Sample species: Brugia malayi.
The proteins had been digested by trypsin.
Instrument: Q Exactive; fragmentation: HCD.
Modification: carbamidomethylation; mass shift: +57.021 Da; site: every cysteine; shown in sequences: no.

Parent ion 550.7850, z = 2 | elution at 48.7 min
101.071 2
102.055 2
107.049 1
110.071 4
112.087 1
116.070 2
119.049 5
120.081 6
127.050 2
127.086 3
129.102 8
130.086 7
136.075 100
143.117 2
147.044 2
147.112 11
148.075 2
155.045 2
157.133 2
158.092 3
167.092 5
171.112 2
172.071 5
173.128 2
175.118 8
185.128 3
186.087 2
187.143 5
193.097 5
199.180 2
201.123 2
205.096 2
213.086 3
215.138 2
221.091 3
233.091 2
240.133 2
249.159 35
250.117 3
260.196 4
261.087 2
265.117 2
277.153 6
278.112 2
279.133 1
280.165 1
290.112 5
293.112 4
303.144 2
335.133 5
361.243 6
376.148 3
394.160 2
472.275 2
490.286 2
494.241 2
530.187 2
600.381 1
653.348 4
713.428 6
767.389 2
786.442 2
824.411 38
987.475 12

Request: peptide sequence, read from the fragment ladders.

Precursor at m/z 550.7850 and 2+, hence neutral mass 1099.555 Da.

Take water plus a proton (19.018) as the start and read the y series from the C-terminus:
y1 147.112: +128.094 = K
y2 260.196: +113.084 = L/I
y3 361.243: +101.047 = T
y4 490.286: +129.043 = E
y5 653.348: +163.062 = Y
y6 767.389: +114.041 = N
y7 824.411: +57.022 = G
y8 987.475: +163.064 = Y
From the last y ion up to MH+: 113.09 = L/I

The matched peptide is LYGNYETLK, calculated mass 1099.555 Da. Note that the steps do not separate L from I.

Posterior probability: 99%
Marked peaks: 102.055 E immonium, 129.102 y1-H2O, 130.086 y1-NH3, 136.075 Y immonium, 147.112 y1, 172.071 int(GN), 187.143 int(TL-CO), 193.097 int(YG-CO), 215.138 int(TL), 221.091 int(YG), 249.159 a2, 250.117 int(NY-CO), 260.196 y2, 265.117 int(YE-CO), 277.153 b2, 278.112 int(NY), 293.112 int(YE), 335.133 int(YGN), 361.243 y3, 376.148 int(YET-H2O), 394.160 int(YET), 472.275 y4-H2O, 490.286 y4, 494.241 y8++, 653.348 y5, 767.389 y6, 824.411 y7, 987.475 y8